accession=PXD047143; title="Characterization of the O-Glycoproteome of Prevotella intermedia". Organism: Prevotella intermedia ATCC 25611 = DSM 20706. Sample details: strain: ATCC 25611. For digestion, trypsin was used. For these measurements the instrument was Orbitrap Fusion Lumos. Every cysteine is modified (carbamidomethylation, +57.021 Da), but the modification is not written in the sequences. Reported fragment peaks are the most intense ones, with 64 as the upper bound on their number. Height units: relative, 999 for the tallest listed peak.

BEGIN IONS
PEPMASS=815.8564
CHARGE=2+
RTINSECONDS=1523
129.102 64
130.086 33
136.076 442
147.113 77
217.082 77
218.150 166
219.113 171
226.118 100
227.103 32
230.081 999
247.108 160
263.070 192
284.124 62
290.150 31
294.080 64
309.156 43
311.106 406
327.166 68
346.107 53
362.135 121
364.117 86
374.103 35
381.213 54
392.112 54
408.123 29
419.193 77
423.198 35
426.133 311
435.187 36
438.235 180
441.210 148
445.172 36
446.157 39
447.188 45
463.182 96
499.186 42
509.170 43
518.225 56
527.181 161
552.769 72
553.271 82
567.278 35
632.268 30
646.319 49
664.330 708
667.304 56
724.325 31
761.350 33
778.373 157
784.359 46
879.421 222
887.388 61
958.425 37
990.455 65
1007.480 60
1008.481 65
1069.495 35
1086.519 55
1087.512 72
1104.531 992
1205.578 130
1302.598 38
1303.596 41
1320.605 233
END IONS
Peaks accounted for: 147.113: y(1), 218.150: y(2), 381.213: y(3), 438.235: y(4), 567.278: y(5), 664.330: y(6), 778.373: y(7), 879.421: y(8), 1007.480: y(9), 1104.531: y(10), 552.769: y(10)^2, 1205.578: y(11), 1320.605: y(12), 311.106: b(2), 426.133: b(3), 527.181: b(4), 129.102: y(1)-18, 130.086: y(1)-17, 646.319: y(6)-18, 761.350: y(7)-17, 990.455: y(9)-17, 1086.519: y(10)-18, 1087.512: y(10)-17, 1302.598: y(12)-18, 247.108: b(2)-64, 362.135: b(3)-64, 408.123: b(3)-18, 463.182: b(4)-64, 509.170: b(4)-18, 499.186: a(4), 217.082: internal DT, 226.118: internal PQ, 227.103: internal PE, 263.070: internal M(ox)D, 284.124: internal PEG, 309.156: internal TPQ-18, 327.166: internal TPQ, 346.107: internal M(ox)DT-18, 364.117: internal M(ox)DT, 441.210: internal PQTN, 447.188: internal PEGY, 518.225: internal PEGYA, 667.304: internal PQTNPE, 136.076: imm(Y), 553.271: y(10)^2 isotope, 1008.481: y(9) isotope, 1303.596: y(12)-18 isotope
Sequences that fit: {"YM(ox)DTPQTNPEGYAK": "secure"}
Theoretical neutral mass: 1629.6981 Da; Matched intensity: 78%; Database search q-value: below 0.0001; Precursor neutral mass: 1629.698 Da; Order not fixed by the main ion series: Y1-M2